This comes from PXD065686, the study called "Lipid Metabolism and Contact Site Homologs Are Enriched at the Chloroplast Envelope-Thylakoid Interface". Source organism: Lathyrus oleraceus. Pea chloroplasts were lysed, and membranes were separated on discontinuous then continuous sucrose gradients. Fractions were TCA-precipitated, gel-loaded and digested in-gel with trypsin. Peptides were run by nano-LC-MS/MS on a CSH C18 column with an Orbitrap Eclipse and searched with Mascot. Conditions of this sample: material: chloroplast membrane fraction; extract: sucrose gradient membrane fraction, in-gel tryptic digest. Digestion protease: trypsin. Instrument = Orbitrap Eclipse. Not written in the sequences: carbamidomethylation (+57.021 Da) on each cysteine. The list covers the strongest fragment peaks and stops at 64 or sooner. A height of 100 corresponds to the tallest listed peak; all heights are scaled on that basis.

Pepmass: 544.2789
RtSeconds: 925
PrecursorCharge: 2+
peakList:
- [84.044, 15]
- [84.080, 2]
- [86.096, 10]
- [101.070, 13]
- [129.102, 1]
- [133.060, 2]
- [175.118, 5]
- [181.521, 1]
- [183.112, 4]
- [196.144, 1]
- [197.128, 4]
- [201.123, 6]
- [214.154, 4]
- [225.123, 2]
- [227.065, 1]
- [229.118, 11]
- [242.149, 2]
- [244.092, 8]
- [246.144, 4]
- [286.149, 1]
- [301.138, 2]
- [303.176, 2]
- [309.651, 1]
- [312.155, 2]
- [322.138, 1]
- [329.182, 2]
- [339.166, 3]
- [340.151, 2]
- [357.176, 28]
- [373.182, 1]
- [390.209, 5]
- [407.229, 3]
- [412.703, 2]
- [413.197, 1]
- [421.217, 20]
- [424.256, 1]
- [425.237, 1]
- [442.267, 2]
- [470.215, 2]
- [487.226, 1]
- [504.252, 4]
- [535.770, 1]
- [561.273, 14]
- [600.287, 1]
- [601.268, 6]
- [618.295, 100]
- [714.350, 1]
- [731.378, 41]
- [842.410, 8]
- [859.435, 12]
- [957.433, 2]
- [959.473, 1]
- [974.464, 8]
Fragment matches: 175.118 (y1) | 303.176 (y2) | 390.209 (y3) | 504.252 (y4) | 561.273 (y5) | 618.295 (y6) | 309.651 (y6^2) | 731.378 (y7) | 859.435 (y8) | 974.464 (y9) | 229.118 (b2) | 357.176 (b3) | 286.149 (y2-NH3) | 373.182 (y3-NH3) | 487.226 (y4-NH3) | 600.287 (y6-H2O) | 601.268 (y6-NH3) | 301.138 (y6-NH3^2) | 714.350 (y7-NH3) | 842.410 (y8-NH3) | 421.217 (y8-H2O^2) | 957.433 (y9-NH3) | 339.166 (b3-H2O) | 340.151 (b3-NH3) | 201.123 (a2) | 329.182 (a3) | 214.154 (internal QL-CO) | 242.149 (internal QL) | 244.092 (internal DQ) | 84.044 (imm Q-NH3) | 86.096 (imm L/I) | 101.070 (imm Q)
Proposed sequence: LDQLGGNSQR, 99%
PTMs: none; Chemical formula: C43H74N16O17; Calculated monoisotopic mass: 1086.5418 Da; Error: +1.3 ppm; Matched intensity: 90%; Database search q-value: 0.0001